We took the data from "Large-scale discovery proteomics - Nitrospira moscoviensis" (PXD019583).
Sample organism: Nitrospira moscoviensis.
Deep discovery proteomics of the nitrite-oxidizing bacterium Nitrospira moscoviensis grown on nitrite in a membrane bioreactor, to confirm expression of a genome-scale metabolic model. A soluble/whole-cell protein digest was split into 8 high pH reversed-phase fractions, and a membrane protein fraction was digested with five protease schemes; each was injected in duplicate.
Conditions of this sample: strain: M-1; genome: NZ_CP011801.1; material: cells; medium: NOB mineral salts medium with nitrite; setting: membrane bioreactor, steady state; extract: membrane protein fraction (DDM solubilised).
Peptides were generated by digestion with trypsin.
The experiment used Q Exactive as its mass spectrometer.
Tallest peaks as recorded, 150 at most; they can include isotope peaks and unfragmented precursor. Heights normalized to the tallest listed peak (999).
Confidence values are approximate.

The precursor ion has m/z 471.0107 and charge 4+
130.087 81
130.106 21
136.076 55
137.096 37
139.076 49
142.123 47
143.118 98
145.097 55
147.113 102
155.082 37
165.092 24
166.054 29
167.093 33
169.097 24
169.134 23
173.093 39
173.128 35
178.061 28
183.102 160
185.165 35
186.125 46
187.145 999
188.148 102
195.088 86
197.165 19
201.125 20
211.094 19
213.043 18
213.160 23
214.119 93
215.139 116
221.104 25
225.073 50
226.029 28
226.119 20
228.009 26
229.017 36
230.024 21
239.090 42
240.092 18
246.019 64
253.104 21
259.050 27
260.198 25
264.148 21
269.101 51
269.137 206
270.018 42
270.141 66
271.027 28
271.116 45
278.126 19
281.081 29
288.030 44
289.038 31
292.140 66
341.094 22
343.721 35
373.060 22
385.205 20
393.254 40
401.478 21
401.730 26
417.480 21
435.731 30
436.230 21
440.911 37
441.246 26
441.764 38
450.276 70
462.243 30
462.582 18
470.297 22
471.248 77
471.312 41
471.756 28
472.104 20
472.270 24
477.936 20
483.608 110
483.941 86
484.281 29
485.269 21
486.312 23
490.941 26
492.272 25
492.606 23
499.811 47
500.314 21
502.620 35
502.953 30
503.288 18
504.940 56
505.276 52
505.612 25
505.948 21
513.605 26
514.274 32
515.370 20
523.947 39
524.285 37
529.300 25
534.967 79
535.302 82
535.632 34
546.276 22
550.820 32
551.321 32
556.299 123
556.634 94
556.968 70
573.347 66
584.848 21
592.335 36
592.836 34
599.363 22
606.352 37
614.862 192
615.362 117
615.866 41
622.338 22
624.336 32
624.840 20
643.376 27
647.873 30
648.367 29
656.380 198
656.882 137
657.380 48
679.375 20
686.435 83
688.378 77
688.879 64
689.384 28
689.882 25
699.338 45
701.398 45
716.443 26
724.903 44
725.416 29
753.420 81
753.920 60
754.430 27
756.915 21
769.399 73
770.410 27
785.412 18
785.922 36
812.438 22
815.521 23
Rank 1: TLPGHM(+15.99)GAERVTAQRLK
Estimated confidence: 0.99
Modified residues: oxidation on M6; Mass error: +4.6 ppm; Cleavages seen: 10 of 16; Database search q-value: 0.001; From protein: Large ribosomal subunit protein uL3 (rplC, A0A0K2G9U3); Organism: Nitrospira moscoviensis; Precursor neutral mass: 1880.014 Da; Order not fixed by the main ion series: T1-L2, G7-E9, T12-R15
Annotated peaks: 147.113 y1 +K, 260.198 y2 +L, 716.443 y6, 815.521 y7 +V, 486.312 y8++ +R, 614.862 y11++ +GAE, 688.378 y12++ +M(+15.99), 756.915 y13++ +H, 504.940 y13+++, 785.412 y14++ +G, 523.947 y14+++, 556.299 y15+++ +P, 215.139 b2 +TL, 130.087 y1-NH3, 606.352 y11-NH3++, 656.380 y12-CH4SO++, 679.375 y12-H2O++, 753.420 y14-CH4SO++, 187.145 a2, 292.140 internal PGH, 188.148 a2 13C, 505.276 y13+++ 13C, 505.612 y13+++ 13C2, 505.948 y13+++ 13C3, 524.285 y14+++ 13C, 556.634 y15+++ 13C, 556.968 y15+++ 13C2, 615.362 y11++ 13C, 615.866 y11++ 13C2, 656.882 y12-CH4SO++ 13C, 657.380 y12-CH4SO++ 13C2, 688.879 y12++ 13C, 689.384 y12++ 13C2, 689.882 y12++ 13C3, 753.920 y14-CH4SO++ 13C